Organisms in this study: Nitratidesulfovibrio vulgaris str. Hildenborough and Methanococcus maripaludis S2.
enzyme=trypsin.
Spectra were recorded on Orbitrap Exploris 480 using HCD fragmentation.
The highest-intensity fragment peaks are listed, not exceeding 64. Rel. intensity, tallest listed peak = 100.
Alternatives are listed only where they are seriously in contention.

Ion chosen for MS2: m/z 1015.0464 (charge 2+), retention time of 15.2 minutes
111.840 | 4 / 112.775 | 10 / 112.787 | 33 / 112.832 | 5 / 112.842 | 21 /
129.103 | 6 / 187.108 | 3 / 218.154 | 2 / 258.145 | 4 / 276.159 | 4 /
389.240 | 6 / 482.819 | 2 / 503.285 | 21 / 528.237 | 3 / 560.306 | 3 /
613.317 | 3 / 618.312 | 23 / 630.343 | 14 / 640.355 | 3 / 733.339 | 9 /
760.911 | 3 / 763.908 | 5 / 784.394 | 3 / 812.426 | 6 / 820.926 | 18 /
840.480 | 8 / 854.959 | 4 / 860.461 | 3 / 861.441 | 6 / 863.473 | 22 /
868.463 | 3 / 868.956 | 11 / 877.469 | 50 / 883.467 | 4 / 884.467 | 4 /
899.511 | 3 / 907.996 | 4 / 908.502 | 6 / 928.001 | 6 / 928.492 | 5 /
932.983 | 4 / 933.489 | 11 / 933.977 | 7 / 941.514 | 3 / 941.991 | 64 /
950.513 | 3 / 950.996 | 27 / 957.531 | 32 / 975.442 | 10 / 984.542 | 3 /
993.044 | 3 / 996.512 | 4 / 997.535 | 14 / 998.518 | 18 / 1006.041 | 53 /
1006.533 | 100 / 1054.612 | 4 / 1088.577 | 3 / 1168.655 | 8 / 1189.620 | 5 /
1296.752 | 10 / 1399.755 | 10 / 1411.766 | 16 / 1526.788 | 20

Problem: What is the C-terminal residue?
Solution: K, lysine.

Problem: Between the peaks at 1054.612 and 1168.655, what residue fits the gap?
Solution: The observed gap, 114.043, agrees with the residue mass of asparagine (N), 114.043.

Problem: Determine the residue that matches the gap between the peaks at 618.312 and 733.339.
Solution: The difference is 115.027, which corresponds to aspartate (D), residue mass 115.027.

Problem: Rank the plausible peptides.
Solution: DVMKRPITLNKDDNIEK (confidence 0.99)

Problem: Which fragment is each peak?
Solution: 129.103 -> y1-18 | 187.108 -> a2 | 258.145 -> y2-18 | 276.159 -> y2 | 389.240 -> y3 | 503.285 -> y4 | 613.317 -> b5-17 | 618.312 -> y5 | 630.343 -> b5 | 733.339 -> y6 | 763.908 -> b13^2 | 820.926 -> b14^2 | 840.480 -> b7 | 861.441 -> y7 | 868.463 -> b15-18^2 | 868.956 -> b15-17^2 | 877.469 -> b15^2 | 907.996 -> y15^2 | 908.502 -> y15^2 13C | 932.983 -> b16-18^2 | 941.991 -> b16^2 | 957.531 -> y16^2 | 1006.041 -> precursor-18^2 | 1006.533 -> precursor-17^2 | 1054.612 -> b9 | 1168.655 -> b10 | 1189.620 -> y10 | 1296.752 -> b11 | 1399.755 -> y12 | 1411.766 -> b12

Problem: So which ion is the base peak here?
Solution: Ion precursor-17^2 is the peak at m/z 1006.533: the whole peptide after loss of ammonia.

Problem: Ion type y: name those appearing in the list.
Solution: y2, y3, y4, y5, y6, y7, y10, y12, y15 and y16.

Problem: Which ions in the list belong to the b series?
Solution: b5, b7, b9, b10, b11, b12, b13, b14, b15 and b16.